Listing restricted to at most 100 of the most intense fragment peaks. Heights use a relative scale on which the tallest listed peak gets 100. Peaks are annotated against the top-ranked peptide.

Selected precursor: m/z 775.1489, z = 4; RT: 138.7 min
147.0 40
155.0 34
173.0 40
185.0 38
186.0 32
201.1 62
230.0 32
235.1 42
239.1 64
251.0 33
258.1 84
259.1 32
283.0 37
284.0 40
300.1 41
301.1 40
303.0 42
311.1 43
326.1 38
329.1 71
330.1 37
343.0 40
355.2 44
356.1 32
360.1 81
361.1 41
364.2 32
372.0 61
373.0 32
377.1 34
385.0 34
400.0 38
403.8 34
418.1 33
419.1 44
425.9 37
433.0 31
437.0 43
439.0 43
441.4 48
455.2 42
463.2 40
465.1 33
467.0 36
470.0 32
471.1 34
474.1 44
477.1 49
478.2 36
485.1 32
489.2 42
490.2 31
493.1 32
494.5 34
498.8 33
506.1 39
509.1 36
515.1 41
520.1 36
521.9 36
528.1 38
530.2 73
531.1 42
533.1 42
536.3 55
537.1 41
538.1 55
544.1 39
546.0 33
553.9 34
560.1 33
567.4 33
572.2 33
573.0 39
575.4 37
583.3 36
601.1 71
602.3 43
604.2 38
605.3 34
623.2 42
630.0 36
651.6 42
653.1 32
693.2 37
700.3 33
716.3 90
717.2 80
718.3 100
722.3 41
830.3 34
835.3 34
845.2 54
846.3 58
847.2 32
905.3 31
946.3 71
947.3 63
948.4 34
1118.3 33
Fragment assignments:
147.0 → y1 +K
303.0 → y3 +GV
360.1 → y4 +G
530.2 → y6 +GL
601.1 → y7 +A
716.3 → y8 +D
845.2 → y9 +E
946.3 → y10 +T
329.1 → b4
471.1 → b6 +AA
455.2 → y5-H2O
230.0 → a3
Suggested sequence: GAEAAANDFEALANVHSLVVTATEDAGLGGVK [almost certain]
Elemental formula: C133H213N37O48; Error: +9.7 ppm; Intensity explained: 16%; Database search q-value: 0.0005; Measured neutral mass: 3096.566 Da

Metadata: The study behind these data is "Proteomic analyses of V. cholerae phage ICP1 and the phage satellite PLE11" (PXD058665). The study's record names Vibrio cholerae O1 biovar El Tor str. N16961 and Vibrio phage ICP1_2006_E. The sample: strain: ICP1_2006_Dha_E deltaCRISPR deltacas2-3; material: purified ICP1 virions; genotype: PLE-negative host; treatment: infection with ICP1_2006_Dha_E deltaCRISPR deltacas2-3 at MOI 2.5. Protease: trypsin. These are HCD spectra acquired on Orbitrap Fusion Lumos. MS2 resolution: low (0.5 m/z tolerance).